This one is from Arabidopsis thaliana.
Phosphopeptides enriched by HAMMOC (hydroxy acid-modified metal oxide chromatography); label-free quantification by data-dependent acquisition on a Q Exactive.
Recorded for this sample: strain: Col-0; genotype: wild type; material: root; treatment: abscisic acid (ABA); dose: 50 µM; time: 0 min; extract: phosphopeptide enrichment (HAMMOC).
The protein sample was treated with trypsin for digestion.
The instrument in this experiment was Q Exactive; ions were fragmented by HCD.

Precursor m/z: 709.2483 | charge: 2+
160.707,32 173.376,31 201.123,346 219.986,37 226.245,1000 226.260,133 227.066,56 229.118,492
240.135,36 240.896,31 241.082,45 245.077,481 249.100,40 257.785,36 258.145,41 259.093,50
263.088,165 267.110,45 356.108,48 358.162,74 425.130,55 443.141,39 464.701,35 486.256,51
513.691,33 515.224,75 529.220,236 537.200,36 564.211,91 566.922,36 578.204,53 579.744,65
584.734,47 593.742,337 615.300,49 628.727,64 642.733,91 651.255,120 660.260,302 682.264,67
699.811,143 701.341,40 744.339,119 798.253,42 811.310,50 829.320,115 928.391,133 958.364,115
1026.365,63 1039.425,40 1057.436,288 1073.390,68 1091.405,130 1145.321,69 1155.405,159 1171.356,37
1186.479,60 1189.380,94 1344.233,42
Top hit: VEEKEES[Phospho]DEED
Conf.: very strong
Formula: C52H81N12O32P | Theoretical neutral mass: 1416.4817 Da | Bond coverage: 8 of 10 | Measured neutral mass: 1416.482 Da | Termini: one end was not made by the enzyme
Ions assigned:
y2	263.088
y9	1189.380
b2	229.118
b3	358.162
b4	486.256
b5	615.300
b6	744.339
b8	1026.365
b8^2+	513.691
b9	1155.405
b9^2+	578.204
b10^2+	642.733
y2-H2O	245.077
y9-H3PO4	1091.405
y9-H2O	1171.356
b8-H3PO4	928.391
b8-H3PO4^2+	464.701
b9-H3PO4	1057.436
b9-H3PO4^2+	529.220
b10-H3PO4	1186.479
b10-H3PO4^2+	593.742
a2	201.123
precursor-H3PO4^2+	660.260
int. EK-H2O	240.135
int. EE-H2O	241.082
int. EK	258.145
int. EE	259.093